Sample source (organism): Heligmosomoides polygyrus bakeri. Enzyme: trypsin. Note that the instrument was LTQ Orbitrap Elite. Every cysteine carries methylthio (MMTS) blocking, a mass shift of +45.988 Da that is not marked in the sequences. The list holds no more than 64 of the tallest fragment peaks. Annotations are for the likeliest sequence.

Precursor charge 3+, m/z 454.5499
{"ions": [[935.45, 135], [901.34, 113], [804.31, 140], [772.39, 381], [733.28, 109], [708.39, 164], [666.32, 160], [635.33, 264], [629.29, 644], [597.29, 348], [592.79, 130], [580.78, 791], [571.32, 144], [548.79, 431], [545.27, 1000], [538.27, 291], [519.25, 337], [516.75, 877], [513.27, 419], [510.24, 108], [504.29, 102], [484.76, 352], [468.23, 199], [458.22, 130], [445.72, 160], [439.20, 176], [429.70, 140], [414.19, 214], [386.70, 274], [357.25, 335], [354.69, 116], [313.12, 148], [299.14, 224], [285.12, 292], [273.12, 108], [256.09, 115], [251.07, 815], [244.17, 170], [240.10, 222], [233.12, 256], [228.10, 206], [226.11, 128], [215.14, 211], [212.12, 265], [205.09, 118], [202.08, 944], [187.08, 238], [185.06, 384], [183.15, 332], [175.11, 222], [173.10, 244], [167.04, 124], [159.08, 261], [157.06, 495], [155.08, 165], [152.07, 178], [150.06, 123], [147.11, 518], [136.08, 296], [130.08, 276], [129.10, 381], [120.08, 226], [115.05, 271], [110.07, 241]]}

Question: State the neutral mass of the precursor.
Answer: Subtract 1.00728 from the m/z and multiply the result by 3: 1360.628 Da.

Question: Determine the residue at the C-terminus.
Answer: Lysine, symbol K.

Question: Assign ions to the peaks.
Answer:
imm(H)	110.07
imm(Y)	136.08
y(1)+	147.11
GP internal	155.08
b(2)+	202.08
b(3)-NH3+	256.09
b(3)+	273.12
y(6)-CH4SO++	354.69
y(3)+	357.25
y(6)++	386.70
y(7)++	468.23
y(8)-CH4SO++	484.76
y(4)+	504.29
y(9)-CH4SO++	513.27
y(8)++	516.75
y(9)++	545.27
y(10)-CH4SO++	548.79
y(10)++	580.78
y(11)-NH3++	629.29
y(5)+	635.33
y(6)-CH4SO+	708.39
y(6)+	772.39
y(7)+	935.45

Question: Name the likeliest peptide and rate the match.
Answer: SNAGPYHMM(+15.99)PIK, probability 0.95

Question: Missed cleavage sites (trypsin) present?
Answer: Missed cleavages: none.

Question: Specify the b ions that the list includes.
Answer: b2 and b3.